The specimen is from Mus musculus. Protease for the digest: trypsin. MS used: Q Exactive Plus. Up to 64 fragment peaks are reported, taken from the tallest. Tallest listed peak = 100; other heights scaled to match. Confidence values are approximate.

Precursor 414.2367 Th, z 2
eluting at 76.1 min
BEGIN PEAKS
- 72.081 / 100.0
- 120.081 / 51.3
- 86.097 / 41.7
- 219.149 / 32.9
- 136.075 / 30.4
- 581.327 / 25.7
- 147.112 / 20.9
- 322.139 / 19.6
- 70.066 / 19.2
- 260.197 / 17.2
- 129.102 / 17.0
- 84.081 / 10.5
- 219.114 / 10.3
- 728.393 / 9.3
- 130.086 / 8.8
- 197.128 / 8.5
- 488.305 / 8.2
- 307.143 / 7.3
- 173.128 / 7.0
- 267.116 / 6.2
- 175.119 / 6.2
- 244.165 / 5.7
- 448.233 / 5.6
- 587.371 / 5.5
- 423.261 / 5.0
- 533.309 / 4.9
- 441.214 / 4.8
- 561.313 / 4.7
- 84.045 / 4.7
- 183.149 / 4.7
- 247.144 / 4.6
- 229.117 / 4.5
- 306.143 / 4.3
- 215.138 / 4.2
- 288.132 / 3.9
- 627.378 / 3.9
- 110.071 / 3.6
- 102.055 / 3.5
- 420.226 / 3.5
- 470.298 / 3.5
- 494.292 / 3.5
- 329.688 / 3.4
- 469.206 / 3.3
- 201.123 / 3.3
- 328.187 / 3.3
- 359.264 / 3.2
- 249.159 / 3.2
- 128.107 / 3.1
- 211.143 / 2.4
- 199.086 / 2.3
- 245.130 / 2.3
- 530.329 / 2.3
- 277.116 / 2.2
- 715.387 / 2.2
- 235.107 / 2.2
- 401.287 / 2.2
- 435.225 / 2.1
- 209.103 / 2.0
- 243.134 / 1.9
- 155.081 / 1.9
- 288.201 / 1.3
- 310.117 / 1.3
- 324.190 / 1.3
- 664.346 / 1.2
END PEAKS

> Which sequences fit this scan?
VFSAYIK
Reliability: 99%

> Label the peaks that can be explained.
147.112 y1 +K
260.197 y2 +I
423.261 y3 +Y
494.292 y4 +A
581.327 y5 +S
728.393 y6 +F
247.144 b2 +VF
129.102 y1-H2O
130.086 y1-NH3
219.149 a2
235.107 FS internal
288.132 FSA-H2O internal
306.143 FSA internal
322.139 SAY internal
435.225 SAYI internal
469.206 FSAY internal
72.081 V immonium
84.081 K-NH3 immonium
86.097 L/I immonium
120.081 F immonium
136.075 Y immonium

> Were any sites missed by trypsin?
It has none.

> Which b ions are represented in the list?
b2.

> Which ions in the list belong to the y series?
y1, y2, y3, y4, y5 and y6.

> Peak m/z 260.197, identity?
m/z 260.197, ion y2, the last 2 residues (IK), charge 1+.